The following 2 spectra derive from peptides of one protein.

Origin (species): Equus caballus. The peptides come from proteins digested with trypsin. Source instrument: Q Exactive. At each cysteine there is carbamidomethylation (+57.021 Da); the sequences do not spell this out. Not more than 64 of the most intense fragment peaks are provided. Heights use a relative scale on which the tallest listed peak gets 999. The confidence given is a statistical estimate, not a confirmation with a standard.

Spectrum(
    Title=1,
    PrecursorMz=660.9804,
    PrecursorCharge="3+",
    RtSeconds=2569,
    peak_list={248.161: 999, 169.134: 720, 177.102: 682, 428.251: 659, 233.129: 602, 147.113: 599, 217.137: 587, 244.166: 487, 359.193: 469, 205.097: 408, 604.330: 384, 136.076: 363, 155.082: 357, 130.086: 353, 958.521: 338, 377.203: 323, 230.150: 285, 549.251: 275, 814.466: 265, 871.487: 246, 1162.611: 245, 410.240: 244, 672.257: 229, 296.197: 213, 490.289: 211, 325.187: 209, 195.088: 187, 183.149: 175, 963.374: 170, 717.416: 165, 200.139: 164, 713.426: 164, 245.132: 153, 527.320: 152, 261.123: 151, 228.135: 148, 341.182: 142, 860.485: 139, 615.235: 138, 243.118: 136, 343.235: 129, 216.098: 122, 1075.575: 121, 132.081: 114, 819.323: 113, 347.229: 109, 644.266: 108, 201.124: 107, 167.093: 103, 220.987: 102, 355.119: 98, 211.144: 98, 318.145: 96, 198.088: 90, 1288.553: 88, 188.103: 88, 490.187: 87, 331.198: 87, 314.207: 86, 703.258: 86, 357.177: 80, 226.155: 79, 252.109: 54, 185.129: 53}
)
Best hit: FGPYCGHGFSGPLNIETK (99%)
Fragment matches: [(130.086, "y1-17"), (136.076, "imm Y"), (147.113, "y1"), (155.082, "internal GP"), (167.093, "internal GH-28"), (177.102, "a2"), (183.149, "internal PL-28"), (195.088, "internal GH"), (200.139, "internal LN-28"), (205.097, "b2"), (211.144, "internal PL"), (228.135, "internal LN"), (230.150, "y2-18"), (233.129, "internal PY-28"), (248.161, "y2"), (252.109, "internal GHG"), (261.123, "internal PY"), (318.145, "internal GPY"), (325.187, "internal PLN"), (355.119, "internal CGH"), (357.177, "internal NIE"), (359.193, "y3-18"), (377.203, "y3"), (490.289, "y4"), (604.330, "y5"), (615.235, "internal PYCGH"), (672.257, "internal PYCGHG"), (717.416, "y6"), (814.466, "y7"), (819.323, "b7"), (871.487, "y8"), (958.521, "y9"), (1162.611, "y11")]

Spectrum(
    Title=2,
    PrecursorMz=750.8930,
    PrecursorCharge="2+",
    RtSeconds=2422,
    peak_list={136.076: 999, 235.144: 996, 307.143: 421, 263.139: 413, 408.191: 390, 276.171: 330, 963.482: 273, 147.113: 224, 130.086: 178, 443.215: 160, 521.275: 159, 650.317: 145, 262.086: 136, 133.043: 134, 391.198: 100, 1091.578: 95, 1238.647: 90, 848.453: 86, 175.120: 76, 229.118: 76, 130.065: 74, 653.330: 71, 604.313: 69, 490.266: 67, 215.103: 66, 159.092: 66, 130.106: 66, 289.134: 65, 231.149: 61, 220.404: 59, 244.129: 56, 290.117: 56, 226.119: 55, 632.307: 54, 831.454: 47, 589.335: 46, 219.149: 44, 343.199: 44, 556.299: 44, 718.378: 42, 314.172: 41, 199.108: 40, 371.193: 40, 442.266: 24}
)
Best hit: YVFKDVVEITCK (99%)
Fragment matches: [(130.086, "y1-17"), (133.043, "imm C(cam)"), (136.076, "imm Y"), (147.113, "y1"), (215.103, "internal DV"), (229.118, "internal VE"), (235.144, "a2"), (244.129, "internal KD"), (262.086, "internal TC"), (263.139, "b2"), (276.171, "internal FK"), (289.134, "y2-18"), (290.117, "y2-17"), (307.143, "y2"), (314.172, "internal DVV"), (343.199, "internal KDV"), (391.198, "internal FKD"), (408.191, "y3"), (442.266, "internal KDVV"), (443.215, "internal DVVE"), (490.266, "internal VFKD"), (521.275, "y4"), (632.307, "y5-18"), (650.317, "y5"), (653.330, "b5"), (848.453, "y7"), (963.482, "y8"), (1091.578, "y9"), (1238.647, "y10")]

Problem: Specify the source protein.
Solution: Complement C1s subcomponent (C1S, A0A9L0SXE9).

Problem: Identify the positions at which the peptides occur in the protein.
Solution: FGPYCGHGFSGPLNIETK (268-285), YVFKDVVEITCK (332-343).

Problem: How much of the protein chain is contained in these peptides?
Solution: 4% coverage, from 30 of 710 residues.